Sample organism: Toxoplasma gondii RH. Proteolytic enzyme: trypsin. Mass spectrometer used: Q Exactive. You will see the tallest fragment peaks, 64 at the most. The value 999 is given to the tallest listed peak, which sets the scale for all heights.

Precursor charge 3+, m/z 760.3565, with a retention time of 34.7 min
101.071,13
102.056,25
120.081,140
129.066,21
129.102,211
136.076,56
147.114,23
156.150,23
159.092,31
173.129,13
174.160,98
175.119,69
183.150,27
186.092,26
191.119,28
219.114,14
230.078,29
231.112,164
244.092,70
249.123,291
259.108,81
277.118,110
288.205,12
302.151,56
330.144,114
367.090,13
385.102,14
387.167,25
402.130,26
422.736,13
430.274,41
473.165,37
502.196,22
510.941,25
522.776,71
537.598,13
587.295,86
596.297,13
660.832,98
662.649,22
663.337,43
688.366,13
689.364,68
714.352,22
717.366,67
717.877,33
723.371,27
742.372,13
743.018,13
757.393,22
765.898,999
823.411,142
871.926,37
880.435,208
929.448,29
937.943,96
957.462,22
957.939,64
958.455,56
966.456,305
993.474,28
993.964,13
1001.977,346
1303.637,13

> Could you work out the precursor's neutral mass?
With 1.00728 as the proton mass, (m/z − 1.00728) × 3 = 2278.048 Da.

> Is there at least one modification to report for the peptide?
No, none.

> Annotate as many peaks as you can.
175.119	y1 +R
430.274	y4 +ALA
688.366	y6 +EE
422.736	y7^2 +R
522.776	y9^2 +AE
587.295	y10^2 +E
660.832	y11^2 +F
717.366	y12^2 +L
765.898	y13^2 +P
823.411	y14^2 +D
880.435	y15^2 +N
937.943	y16^2 +D
966.456	y17^2 +G
1001.977	y18^2 +A
277.118	b2 +EF
1303.637	y11-17
757.393	y13-17^2
871.926	y15-17^2
957.462	y17-18^2
957.939	y17-17^2
259.108	b2-18
330.144	b3-18
387.167	b4-18
502.196	b5-18
102.056	a1
249.123	a2
101.071	internal AG-28
129.066	internal AG
191.119	internal FA-28
219.114	internal FA
230.078	internal DN
244.092	internal AGD
120.081	F immonium

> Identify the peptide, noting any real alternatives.
* EFAGDNDPLFEAEREEALAR (99%)

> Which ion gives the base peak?
m/z 765.898 corresponds to y13^2, i.e. the last 13 residues (PLFEAEREEALAR), charge 2+.